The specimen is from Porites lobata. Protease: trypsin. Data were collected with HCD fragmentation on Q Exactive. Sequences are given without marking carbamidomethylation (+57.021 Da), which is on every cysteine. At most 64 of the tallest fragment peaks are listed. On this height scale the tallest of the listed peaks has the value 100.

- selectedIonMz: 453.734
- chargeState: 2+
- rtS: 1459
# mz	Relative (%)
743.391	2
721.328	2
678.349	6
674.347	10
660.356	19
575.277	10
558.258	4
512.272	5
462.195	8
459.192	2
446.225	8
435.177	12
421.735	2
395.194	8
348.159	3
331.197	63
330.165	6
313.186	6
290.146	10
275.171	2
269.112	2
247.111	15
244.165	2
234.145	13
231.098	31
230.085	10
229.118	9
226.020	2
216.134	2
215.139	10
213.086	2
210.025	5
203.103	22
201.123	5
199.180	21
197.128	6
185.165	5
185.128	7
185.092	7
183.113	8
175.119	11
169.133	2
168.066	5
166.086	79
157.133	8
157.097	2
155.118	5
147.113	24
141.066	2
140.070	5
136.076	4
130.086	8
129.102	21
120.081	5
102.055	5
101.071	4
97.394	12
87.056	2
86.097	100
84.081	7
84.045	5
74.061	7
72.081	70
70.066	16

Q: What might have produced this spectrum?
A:
#1 VM[Oxidation]TIDPSK | 0.99

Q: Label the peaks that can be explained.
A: 147.113 = y1 +K; 234.145 = y2 +S; 331.197 = y3 +P; 446.225 = y4 +D; 660.356 = y6 +TI; 247.111 = b2 +VM[Oxidation]; 348.159 = b3 +T; 129.102 = y1-H2O; 130.086 = y1-NH3; 216.134 = y2-H2O; 313.186 = y3-H2O; 743.391 = y7-CH4SO; 395.194 = y7-H2O(2+); 183.113 = b2-CH4SO; 512.272 = b5-CH4SO; 558.258 = b5-H2O; 421.735 = precursor-CH4SO(2+); 157.097 = int(PS-CO); 185.092 = int(PS); 197.128 = int(TI-H2O); 201.123 = int(ID-CO); 213.086 = int(DP); 215.139 = int(TI); 229.118 = int(ID); 330.165 = int(TID); 70.066 = immonium P; 72.081 = immonium V; 74.061 = immonium T; 84.081 = immonium K-NH3; 86.097 = immonium L/I

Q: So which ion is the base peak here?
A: m/z 86.097 is identified as immonium L/I, representing the immonium ion of leucine or isoleucine.